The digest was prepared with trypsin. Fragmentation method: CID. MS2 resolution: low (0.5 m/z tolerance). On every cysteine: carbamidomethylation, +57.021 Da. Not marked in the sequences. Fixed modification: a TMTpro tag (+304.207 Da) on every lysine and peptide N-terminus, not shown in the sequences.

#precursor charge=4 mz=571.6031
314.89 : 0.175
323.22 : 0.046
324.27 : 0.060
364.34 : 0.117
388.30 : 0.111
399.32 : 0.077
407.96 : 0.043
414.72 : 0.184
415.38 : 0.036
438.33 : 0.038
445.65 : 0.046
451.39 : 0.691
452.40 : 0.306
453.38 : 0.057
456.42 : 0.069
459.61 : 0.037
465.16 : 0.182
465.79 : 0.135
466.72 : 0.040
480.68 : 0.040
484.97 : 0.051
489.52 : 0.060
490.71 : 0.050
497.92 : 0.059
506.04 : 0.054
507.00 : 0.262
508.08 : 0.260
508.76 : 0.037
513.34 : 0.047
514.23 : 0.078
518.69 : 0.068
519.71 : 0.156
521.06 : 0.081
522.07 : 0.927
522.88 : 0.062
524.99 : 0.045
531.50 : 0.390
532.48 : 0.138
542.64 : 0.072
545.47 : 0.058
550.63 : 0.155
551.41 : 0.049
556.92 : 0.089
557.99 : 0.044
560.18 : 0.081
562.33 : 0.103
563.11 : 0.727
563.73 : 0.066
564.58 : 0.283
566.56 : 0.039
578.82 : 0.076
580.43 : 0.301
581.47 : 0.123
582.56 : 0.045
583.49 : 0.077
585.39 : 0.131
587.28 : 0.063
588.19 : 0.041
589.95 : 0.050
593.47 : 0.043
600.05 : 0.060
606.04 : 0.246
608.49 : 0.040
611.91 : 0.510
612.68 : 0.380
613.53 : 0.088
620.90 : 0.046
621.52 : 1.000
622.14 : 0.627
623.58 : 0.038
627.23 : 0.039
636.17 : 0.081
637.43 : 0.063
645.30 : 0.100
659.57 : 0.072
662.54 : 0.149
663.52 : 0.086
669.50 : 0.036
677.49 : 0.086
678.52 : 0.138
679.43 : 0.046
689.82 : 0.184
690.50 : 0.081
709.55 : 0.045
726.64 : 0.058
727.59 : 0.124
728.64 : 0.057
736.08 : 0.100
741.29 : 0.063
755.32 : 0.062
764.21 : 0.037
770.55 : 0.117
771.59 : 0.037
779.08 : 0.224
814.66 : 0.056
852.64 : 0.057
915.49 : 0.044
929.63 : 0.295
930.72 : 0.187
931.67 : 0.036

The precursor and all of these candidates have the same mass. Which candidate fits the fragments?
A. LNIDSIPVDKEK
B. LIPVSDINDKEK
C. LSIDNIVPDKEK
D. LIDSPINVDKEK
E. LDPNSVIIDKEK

Best fit: B

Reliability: very high, 99%
Ions assigned: 451.39 [y1 +K] | 580.43 [y2 +E] | 507.00 [y3^2 +K] | 564.58 [y4^2 +D] | 621.52 [y5^2 +N] | 779.08 [y8^2 +SDI] | 585.39 [y10^3 +PV] | 531.50 [b2 +LI] | 727.59 [b4 +PV] | 814.66 [b5 +S] | 929.63 [b6 +D] | 522.07 [b7^2 +I] | 562.33 [y2-18] | 532.48 [b2+i] | 581.47 [y2+i] | 728.64 [b4+i] | 930.72 [b6+i]